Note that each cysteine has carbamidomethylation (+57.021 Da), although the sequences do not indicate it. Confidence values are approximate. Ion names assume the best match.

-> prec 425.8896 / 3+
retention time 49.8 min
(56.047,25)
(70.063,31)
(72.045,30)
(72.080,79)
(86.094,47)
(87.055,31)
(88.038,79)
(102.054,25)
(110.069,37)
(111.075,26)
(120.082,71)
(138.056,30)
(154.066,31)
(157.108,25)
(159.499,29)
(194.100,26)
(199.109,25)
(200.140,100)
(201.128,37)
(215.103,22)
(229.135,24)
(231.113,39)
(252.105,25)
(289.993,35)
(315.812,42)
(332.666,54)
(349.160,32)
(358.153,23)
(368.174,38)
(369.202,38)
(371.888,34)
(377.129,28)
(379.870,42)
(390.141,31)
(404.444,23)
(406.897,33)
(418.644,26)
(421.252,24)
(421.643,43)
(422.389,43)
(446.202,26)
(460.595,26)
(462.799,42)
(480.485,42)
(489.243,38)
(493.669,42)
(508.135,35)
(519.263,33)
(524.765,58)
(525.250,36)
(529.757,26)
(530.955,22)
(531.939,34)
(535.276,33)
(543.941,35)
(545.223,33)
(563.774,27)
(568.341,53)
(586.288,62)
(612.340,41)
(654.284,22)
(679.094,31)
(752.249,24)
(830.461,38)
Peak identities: immonium V 72.080, immonium L/I 86.094, a1 87.055, immonium H 110.069, immonium F 120.082, a2 200.140, b4 446.202, y9²⁺ 489.243, y10²⁺ 524.765, y6 612.340
Match: NLAM(ox)FAAAVHSK [0.90]
Formula: C56H90N16O16S
Share of listed intensity explained: 23%
Protein match: ABC transporter substrate-binding protein (oppA, I3R270)
Taxon: Haloferax mediterranei
Neutral mass: 1274.647 Da

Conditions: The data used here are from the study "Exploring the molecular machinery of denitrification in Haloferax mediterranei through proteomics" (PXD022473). The sample material stems from Haloferax mediterranei ATCC 33500. Experimental condition: strain: R-4 (ATCC 33500); material: membrane fraction (detergent micelles); genotype: wild type; treatment: anaerobic with 50 mM nitrate (denitrifying); time: 6 days anaerobic incubation; medium: 20% salt water with 0.5% yeast extract; extract: Triton X-100 solubilised membrane proteins; method: reversed-phase peptide LC, positive ESI QTOF, Auto MS/MS. The proteins were cleaved with trypsin. The fragmentation method was CID.